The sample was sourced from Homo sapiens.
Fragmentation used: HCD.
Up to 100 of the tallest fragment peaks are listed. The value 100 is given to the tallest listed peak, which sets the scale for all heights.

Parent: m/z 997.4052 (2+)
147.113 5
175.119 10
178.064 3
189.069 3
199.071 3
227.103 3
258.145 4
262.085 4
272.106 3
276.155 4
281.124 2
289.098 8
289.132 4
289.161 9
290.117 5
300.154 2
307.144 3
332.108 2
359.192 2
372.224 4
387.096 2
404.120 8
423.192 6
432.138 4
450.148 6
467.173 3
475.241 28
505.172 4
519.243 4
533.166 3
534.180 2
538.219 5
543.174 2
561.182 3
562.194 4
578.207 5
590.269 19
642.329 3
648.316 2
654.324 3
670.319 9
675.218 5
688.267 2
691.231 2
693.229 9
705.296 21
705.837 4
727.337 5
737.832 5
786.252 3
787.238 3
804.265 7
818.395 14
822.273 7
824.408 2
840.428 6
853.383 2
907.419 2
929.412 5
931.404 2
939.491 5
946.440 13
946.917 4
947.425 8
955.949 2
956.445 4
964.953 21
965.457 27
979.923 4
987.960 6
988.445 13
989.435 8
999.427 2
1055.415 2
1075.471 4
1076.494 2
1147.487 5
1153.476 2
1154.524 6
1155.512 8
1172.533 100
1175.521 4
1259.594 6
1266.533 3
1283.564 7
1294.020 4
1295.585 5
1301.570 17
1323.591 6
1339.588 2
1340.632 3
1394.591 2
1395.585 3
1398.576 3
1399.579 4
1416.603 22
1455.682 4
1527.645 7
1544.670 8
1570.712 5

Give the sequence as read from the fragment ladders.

The precursor appears at m/z 997.4052 with charge 2+; its neutral mass is 1992.796 Da.

y fragments, read from the C-terminus, starting with one water and one proton (19.018):
y1 175.119: +156.101 = R
y2 289.161: +114.042 = N
y3 475.241: +186.080 = W
y4 590.269: +115.028 = D
y5 705.296: +115.027 = D
y7 946.440: +241.144 = possibly L/I + Q
y8 1075.471: +129.031 = E
y9 1172.533: +97.062 = P
y10 1301.570: +129.037 = E
y11 1416.603: +115.033 = D
y12 1544.670: +128.067 = Q
The gap from the last y ion to the whole peptide (MH+) is 449.13, which corresponds to a gap (residues unknown)

b ladder, starting at 1.007 for a proton, read from the N-terminus:
b2 189.069: +188.062 = possibly G + M, or S + T
b3 290.117: +101.048 = T
b4 450.148: +160.031 = C(+57.02)
b5 578.207: +128.059 = Q
b6 693.229: +115.022 = D
b7 822.273: +129.044 = E

Result: <gap 188.062>TC[Carbamidomethyl]QDEPE<gap 241.144>DDWNR, incomplete where a mass is shown.

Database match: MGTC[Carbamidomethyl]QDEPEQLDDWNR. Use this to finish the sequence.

MG accounts for the 188.062 gap (calc. 188.062).
QL accounts for the 241.144 gap (calc. 241.143).
Peptide mass: 1992.794 Da (calculated).

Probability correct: 99%
Ions assigned: y9 = 1172.533 | y3 = 475.241 | y11 = 1416.603 | y5 = 705.296 | y4 = 590.269 | y10 = 1301.570 | y7 = 946.440 | y1 = 175.119 | y2 = 289.161 | b6 = 693.229 | C[Carbamidomethyl]Q internal = 289.098 | y9-NH3 = 1155.512 | y12 = 1544.670 | C[Carbamidomethyl]QD internal = 404.120 | b7 = 822.273 | y12-NH3 = 1527.645 | b7-H2O = 804.265 | y10-H2O = 1283.564 | y9-H2O = 1154.524 | b4 = 450.148 | b5 = 578.207 | b6-H2O = 675.218 | b3 = 290.117 | y7-NH3 = 929.412 | y8 = 1075.471 | TC[Carbamidomethyl] internal = 262.085 | y11-NH3 = 1399.579 | TC[Carbamidomethyl]QD internal = 505.172 | b4-H2O = 432.138 | C[Carbamidomethyl]QDE internal = 533.166 | EP internal = 227.103 | b5-NH3 = 561.182 | y11-H2O = 1398.576 | b2 = 189.069 | b3-H2O = 272.106 | y5-NH3 = 688.267